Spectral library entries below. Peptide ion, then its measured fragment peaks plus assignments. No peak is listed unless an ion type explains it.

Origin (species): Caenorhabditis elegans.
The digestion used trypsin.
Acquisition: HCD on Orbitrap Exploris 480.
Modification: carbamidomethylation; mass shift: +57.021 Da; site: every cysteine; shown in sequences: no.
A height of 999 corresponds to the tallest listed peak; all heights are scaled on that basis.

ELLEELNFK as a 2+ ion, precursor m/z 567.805
<pre>
120.080 [204] immonium F
129.101 [238] y1-18
130.086 [109] y1-17
147.112 [235] y1
199.180 [481] int LL-28
215.138 [999] a2
225.122 [140] b2-18
227.174 [112] int LL
228.134 [90] int LN
243.132 [616] b2
294.179 [180] y2
338.205 [120] b3-18
372.174 [89] int LEE
408.221 [188] y3
521.307 [176] y4
650.349 [454] y5
761.379 [253] y6-18
779.388 [808] y6
892.472 [612] y7
</pre>
Est. probability: 99%

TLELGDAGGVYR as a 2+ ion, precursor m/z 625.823
<pre>
136.075 [48] immonium Y
175.118 [56] y1
187.143 [999] a2
197.127 [41] b2-18
215.138 [618] b2
225.122 [37] int LE-18
243.133 [80] int LE
326.169 [31] b3-18
338.180 [35] y2
344.180 [336] b3
356.217 [20] int LEL
494.266 [44] y4
551.290 [174] y5
622.327 [302] y6
737.354 [157] y7
794.375 [665] y8
796.371 [17] b9-18
907.458 [458] y9
1018.490 [78] y10-18
1036.500 [527] y10
</pre>
Est. probability: 99%

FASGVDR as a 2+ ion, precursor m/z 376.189
<pre>
120.080 [999] immonium F
158.091 [22] y1-17
175.118 [147] y1
191.117 [350] a2
219.111 [149] b2
272.125 [11] int GVD
273.118 [42] y2-17
290.145 [24] y2
293.649 [18] y6-18^2+
359.152 [10] int SGVD
389.213 [23] y3
446.233 [94] y4
515.253 [20] y5-18
516.238 [17] y5-17
533.265 [659] y5
586.290 [47] y6-18
604.301 [267] y6
</pre>
Est. probability: 99%